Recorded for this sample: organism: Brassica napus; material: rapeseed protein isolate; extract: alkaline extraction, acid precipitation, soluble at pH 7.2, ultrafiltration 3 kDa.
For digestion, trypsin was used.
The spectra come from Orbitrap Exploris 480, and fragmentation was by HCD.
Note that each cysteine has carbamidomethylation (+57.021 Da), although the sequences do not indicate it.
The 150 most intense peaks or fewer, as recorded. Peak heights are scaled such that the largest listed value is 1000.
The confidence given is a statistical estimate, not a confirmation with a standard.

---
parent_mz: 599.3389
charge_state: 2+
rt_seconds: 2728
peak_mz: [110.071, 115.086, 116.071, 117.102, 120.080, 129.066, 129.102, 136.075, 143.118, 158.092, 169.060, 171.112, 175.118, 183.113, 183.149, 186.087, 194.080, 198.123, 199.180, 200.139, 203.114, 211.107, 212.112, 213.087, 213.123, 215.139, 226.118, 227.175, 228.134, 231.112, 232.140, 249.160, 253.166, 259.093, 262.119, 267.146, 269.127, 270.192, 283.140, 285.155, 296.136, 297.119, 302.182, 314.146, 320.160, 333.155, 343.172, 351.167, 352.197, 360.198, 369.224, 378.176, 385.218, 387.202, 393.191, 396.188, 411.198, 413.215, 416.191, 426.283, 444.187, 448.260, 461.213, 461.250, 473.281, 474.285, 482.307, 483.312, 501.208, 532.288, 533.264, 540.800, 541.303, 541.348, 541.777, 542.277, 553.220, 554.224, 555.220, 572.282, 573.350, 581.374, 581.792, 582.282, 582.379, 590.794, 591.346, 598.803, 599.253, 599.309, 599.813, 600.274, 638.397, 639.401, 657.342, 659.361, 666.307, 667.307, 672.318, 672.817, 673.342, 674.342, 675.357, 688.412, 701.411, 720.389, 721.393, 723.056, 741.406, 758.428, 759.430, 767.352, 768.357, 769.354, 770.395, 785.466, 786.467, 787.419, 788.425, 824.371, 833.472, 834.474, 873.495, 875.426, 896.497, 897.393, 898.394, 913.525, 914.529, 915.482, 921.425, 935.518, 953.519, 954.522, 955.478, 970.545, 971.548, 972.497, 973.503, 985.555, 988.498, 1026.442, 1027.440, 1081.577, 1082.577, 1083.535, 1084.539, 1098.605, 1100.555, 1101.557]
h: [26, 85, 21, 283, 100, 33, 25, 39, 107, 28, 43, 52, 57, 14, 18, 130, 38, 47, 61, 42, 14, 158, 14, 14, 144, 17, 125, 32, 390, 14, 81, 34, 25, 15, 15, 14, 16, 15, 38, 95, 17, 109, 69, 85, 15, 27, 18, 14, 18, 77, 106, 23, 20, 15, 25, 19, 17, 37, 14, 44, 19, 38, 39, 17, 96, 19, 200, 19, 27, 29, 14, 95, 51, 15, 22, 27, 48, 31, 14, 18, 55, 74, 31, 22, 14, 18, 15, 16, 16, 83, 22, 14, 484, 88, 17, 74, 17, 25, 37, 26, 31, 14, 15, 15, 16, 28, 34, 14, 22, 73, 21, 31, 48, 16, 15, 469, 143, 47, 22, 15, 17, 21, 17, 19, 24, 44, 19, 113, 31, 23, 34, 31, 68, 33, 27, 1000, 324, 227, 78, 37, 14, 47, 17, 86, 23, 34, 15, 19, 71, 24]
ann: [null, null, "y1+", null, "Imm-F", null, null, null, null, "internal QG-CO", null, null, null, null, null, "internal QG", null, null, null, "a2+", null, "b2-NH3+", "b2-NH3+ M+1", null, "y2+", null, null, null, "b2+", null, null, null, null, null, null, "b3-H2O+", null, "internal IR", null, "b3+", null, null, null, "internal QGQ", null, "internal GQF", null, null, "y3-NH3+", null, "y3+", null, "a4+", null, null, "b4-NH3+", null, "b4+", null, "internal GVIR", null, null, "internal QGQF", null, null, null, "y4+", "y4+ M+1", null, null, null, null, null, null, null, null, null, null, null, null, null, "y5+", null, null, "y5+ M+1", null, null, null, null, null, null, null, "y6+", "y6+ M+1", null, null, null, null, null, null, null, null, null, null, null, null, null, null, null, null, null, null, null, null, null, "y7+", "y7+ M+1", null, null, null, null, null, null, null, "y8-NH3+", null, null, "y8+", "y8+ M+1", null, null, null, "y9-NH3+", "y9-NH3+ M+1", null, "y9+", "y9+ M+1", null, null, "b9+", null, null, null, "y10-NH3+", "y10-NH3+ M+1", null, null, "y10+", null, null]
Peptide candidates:
1. VQGQFGVIRPP - 99%
Mods: none
Theoretical neutral mass: 1196.6666 Da
Backbone bonds with an ion: 10 of 10
Measured neutral mass: 1196.663 Da
Specificity: one end was not made by the enzyme
Order not shown by the fragments: none